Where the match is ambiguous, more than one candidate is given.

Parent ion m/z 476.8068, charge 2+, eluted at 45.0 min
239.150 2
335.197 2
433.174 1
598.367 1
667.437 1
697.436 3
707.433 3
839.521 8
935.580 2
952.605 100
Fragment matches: {"y8": 839.521, "b6": 667.437, "parent": 952.605}
Leading candidate: LRAAVRPGL
Certainty: fairly confident
Could also be: n/a
PTMs: none
Formula: C42H77N15O10
Theoretical neutral mass: 951.5978 Da
Intensity explained: 90%
Cleavages seen: 2 of 8
Organism: Homo sapiens
Observed mass: 951.599 Da

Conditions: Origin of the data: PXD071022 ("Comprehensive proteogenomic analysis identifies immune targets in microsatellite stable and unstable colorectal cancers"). Species of origin: Homo sapiens. Recorded for this sample: material: primary tumor tissue (colon); clinical group: colorectal adenocarcinoma; extract: HLA class I peptides (W6/32 immunoprecipitation). Which protease was used? None; the peptides were measured undigested. Tandem mass spectra were obtained on Orbitrap Ascend.